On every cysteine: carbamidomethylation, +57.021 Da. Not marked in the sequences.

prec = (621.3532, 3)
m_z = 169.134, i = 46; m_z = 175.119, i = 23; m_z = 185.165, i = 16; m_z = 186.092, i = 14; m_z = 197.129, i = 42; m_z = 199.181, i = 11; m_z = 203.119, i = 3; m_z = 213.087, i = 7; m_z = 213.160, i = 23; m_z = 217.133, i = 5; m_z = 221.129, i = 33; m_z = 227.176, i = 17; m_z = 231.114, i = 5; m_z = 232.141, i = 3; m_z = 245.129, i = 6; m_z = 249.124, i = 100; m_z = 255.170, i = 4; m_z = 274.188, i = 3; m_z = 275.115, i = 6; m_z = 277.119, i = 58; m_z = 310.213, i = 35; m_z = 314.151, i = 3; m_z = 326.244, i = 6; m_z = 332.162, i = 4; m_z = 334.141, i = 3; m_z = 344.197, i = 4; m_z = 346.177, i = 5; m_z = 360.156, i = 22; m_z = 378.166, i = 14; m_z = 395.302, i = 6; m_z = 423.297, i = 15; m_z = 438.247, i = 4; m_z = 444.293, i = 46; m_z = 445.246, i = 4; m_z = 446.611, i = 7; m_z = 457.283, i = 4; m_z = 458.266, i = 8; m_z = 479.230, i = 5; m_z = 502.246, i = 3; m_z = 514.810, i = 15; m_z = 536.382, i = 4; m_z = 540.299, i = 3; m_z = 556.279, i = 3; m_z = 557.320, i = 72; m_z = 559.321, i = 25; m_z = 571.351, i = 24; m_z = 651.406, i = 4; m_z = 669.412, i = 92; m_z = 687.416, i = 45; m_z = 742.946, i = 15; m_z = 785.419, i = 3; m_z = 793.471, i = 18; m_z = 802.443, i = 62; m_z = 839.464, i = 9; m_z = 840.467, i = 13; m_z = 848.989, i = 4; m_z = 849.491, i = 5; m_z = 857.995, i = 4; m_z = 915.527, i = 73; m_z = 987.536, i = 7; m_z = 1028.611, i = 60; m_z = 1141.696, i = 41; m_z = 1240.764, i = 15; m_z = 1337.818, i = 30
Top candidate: FETFPVLLLDKDGIVR (confidence 99%)
Modifications: none
Molecular formula: C88H140N20O24
Error: +1.5 ppm
Matched intensity: 83%
Bonds covered: 14 of 15
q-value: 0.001
Protein match: Photosystem II CP47 reaction center protein (psbB, P37255)
Location: 363-378
Observed mass: 1861.038 Da
Termini: one end was not made by the enzyme
Marked peaks:
m_z = 169.134, i = 46, label = int(PV-CO); m_z = 175.119, i = 23, label = y1; m_z = 185.165, i = 16, label = int(VL-CO); m_z = 186.092, i = 14, label = none; m_z = 197.129, i = 42, label = int(PV); m_z = 199.181, i = 11, label = int(LL-CO); m_z = 203.119, i = 3, label = none; m_z = 213.087, i = 7, label = none; m_z = 213.160, i = 23, label = int(VL); m_z = 217.133, i = 5, label = int(FP-CO); m_z = 221.129, i = 33, label = none; m_z = 227.176, i = 17, label = int(LL); m_z = 231.114, i = 5, label = none; m_z = 232.141, i = 3, label = none; m_z = 245.129, i = 6, label = int(FP); m_z = 249.124, i = 100, label = a2; m_z = 255.170, i = 4, label = none; m_z = 274.188, i = 3, label = y2; m_z = 275.115, i = 6, label = none; m_z = 277.119, i = 58, label = b2; m_z = 310.213, i = 35, label = int(PVL); m_z = 314.151, i = 3, label = none; m_z = 326.244, i = 6, label = int(VLL); m_z = 332.162, i = 4, label = none; m_z = 334.141, i = 3, label = none; m_z = 344.197, i = 4, label = int(FPV); m_z = 346.177, i = 5, label = int(TFP); m_z = 360.156, i = 22, label = b3-H2O; m_z = 378.166, i = 14, label = b3; m_z = 395.302, i = 6, label = none; m_z = 423.297, i = 15, label = int(PVLL); m_z = 438.247, i = 4, label = none; m_z = 444.293, i = 46, label = y4; m_z = 445.246, i = 4, label = int(TFPV); m_z = 446.611, i = 7, label = none; m_z = 457.283, i = 4, label = int(FPVL); m_z = 458.266, i = 8, label = y8^2; m_z = 479.230, i = 5, label = none; m_z = 502.246, i = 3, label = none; m_z = 514.810, i = 15, label = y9^2; m_z = 536.382, i = 4, label = int(PVLLL); m_z = 540.299, i = 3, label = none; m_z = 556.279, i = 3, label = none; m_z = 557.320, i = 72, label = none; m_z = 559.321, i = 25, label = y5; m_z = 571.351, i = 24, label = y10^2; m_z = 651.406, i = 4, label = int(PVLLLD); m_z = 669.412, i = 92, label = y12^2; m_z = 687.416, i = 45, label = y6; m_z = 742.946, i = 15, label = y13^2; m_z = 785.419, i = 3, label = y7-NH3; m_z = 793.471, i = 18, label = y14^2; m_z = 802.443, i = 62, label = y7; m_z = 839.464, i = 9, label = none; m_z = 840.467, i = 13, label = none; m_z = 848.989, i = 4, label = y15-H2O^2; m_z = 849.491, i = 5, label = y15-H2O^2 13C; m_z = 857.995, i = 4, label = y15^2; m_z = 915.527, i = 73, label = y8; m_z = 987.536, i = 7, label = none; m_z = 1028.611, i = 60, label = y9; m_z = 1141.696, i = 41, label = y10; m_z = 1240.764, i = 15, label = y11; m_z = 1337.818, i = 30, label = y12

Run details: Sample from Chlamydomonas reinhardtii. enzyme=trypsin. The data come from Orbitrap Exploris 480.